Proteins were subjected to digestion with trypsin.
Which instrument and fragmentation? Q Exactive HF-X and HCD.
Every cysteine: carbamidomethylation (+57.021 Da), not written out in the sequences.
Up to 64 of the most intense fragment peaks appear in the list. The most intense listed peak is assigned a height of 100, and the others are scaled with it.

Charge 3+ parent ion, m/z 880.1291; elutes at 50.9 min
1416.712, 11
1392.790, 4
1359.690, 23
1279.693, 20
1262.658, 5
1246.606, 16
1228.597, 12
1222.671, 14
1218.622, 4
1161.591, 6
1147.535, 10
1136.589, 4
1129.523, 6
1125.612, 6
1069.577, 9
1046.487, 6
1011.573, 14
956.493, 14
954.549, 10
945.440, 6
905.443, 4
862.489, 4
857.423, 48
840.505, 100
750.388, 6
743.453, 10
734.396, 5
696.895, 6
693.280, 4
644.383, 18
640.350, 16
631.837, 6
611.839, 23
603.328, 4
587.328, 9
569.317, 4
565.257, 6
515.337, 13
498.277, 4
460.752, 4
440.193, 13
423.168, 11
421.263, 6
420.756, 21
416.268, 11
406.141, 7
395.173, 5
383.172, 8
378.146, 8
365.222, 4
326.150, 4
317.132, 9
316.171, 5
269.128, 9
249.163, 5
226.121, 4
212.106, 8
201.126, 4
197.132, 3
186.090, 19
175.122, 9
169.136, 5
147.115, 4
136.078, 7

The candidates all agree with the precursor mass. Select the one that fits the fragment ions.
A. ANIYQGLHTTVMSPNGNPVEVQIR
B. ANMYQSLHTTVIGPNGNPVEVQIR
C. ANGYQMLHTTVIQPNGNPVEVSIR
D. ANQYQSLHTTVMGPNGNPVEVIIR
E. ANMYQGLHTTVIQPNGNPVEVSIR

Answer: B, ANMYQSLHTTVIGPNGNPVEVQIR. Ion types: b and y; matched: 14 for A, 23 for B, 2 for C, 2 for D and 4 for E.

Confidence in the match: 0.99
Explained peaks:
y1 175.122
y3 416.268
y4 515.337
y5 644.383
y6 743.453
y7 840.505
y7^2 420.756
y8 954.549
y9 1011.573
y10 1125.612
y11 1222.671
y11^2 611.839
y12 1279.693
y12^2 640.350
y13 1392.790
y13^2 696.895
b2 186.090
b3 317.132
b8 945.440
b9 1046.487
b10 1147.535
b11 1246.606
b12 1359.690
b13 1416.712
y11-NH3^2 603.328
y12-NH3 1262.658
y12-NH3^2 631.837
b10-H2O 1129.523
b11-H2O 1228.597
int PV-CO 169.136
int PV 197.132
int SL 201.126
int PN 212.106
int GPN 269.128
int GPNG 326.150
int PNGN 383.172
imm(Y) 136.078